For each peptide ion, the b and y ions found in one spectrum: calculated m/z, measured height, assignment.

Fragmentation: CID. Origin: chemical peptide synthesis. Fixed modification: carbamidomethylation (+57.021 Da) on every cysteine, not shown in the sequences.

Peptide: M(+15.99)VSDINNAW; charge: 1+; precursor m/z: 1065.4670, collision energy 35
449.170	8 (b4),
504.220	8 (y4),
562.254	17 (b5),
617.304	7 (y5),
676.297	11 (b6),
732.331	3 (y6),
790.340	19 (b7),
819.363	9 (y7),
861.377	100 (b8)

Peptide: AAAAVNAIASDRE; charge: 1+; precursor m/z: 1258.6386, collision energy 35
384.224	4 (b5),
419.188	2 (y3),
498.267	4 (b6),
506.221	5 (y4),
569.304	21 (b7),
577.258	12 (y5),
682.388	12 (b8),
690.342	9 (y6),
753.425	7 (b9),
761.379	26 (y7),
840.457	7 (b10),
875.422	11 (y8),
955.484	5 (b11),
974.490	10 (y9),
1045.527	11 (y10),
1111.585	100 (b12),
1116.564	22 (y11),
1187.601	6 (y12)

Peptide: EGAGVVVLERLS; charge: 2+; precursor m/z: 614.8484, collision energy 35
219.134	4 (y2),
258.108	3 (b3),
375.235	12 (y3),
414.198	12 (b5),
457.787	1 (y8^2+),
486.298	2 (y9^2+),
504.278	21 (y4),
505.785	100 (b10^2+),
513.267	20 (b6),
521.816	2 (y10^2+),
550.327	2 (y11^2+),
562.327	80 (b11^2+),
716.430	31 (y6),
725.419	17 (b8),
815.499	41 (y7),
854.462	10 (b9),
914.567	2 (y8),
971.588	4 (y9),
1010.563	22 (b10),
1123.647	1 (b11)

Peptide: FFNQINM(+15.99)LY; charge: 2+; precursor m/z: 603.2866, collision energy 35
182.081	14 (y1),
295.144	8 (b2),
409.187	4 (b3),
442.201	11 (y3),
537.246	8 (b4),
556.244	100 (y4),
650.330	79 (b5),
669.328	6 (y5),
764.373	12 (b6),
797.386	4 (y6),
911.408	25 (b7),
1024.492	51 (b8)

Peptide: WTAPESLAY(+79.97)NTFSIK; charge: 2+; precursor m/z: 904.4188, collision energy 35
288.134	1 (b2),
347.229	7 (y3),
359.171	3 (b3),
494.297	4 (y4),
512.231	1 (y8^2+),
568.773	2 (y9^2+),
585.267	4 (b5),
595.345	4 (y5),
672.299	2 (b6),
676.810	2 (y11^2+),
709.388	9 (y6),
725.337	86 (y12^2+),
760.855	100 (y13^2+),
785.383	7 (b7),
811.379	6 (y14^2+),
856.420	7 (b8),
952.418	20 (y7),
1023.455	34 (y8),
1099.450	3 (b9),
1136.539	16 (y9),
1213.493	2 (b10),
1223.571	20 (y10),
1314.540	1 (b11),
1352.613	3 (y11),
1449.666	42 (y12),
1461.609	3 (b12),
1520.703	8 (y13),
1621.751	1 (y14),
1661.725	2 (b14)